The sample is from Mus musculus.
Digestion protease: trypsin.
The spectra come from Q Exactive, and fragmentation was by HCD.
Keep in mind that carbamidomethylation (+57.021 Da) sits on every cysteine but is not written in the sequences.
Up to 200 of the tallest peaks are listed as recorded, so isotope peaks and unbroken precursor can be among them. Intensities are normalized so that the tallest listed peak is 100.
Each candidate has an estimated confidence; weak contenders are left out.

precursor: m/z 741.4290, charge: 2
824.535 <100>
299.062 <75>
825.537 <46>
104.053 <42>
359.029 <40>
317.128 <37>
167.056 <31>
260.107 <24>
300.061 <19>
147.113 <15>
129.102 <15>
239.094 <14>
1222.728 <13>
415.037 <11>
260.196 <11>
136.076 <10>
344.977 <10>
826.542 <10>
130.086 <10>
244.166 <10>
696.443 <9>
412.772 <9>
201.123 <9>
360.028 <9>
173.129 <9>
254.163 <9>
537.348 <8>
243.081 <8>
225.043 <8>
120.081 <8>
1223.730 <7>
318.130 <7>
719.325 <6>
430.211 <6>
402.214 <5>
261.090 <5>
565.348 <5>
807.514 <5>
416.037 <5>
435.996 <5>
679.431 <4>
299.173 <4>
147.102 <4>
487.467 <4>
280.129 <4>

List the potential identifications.
1. MQGILDPRPTIIK (99%)

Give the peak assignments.
mz,ion
824.535,y7
825.537,y7 M+1
104.053,Imm-M
317.128,b3
260.107,b2
147.113,y1
129.102,y1-H2O
260.196,y2
826.542,y7 M+2
130.086,y1-NH3
412.772,y7^2
254.163,int. PR
243.081,b2-NH3
318.130,b3 M+1
430.211,b4
402.214,a4
565.348,int. PRPTI
807.514,y7-NH3
299.173,int. QGI

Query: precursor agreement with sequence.
We calculate m/z 741.4291, so the error is -0.1 ppm.

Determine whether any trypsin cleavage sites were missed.
Zero missed sites.

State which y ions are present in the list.
y1, y2 and y7.

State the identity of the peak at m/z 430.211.
m/z 430.211 is identified as b4, representing the first 4 residues (MQGI), charge 1+.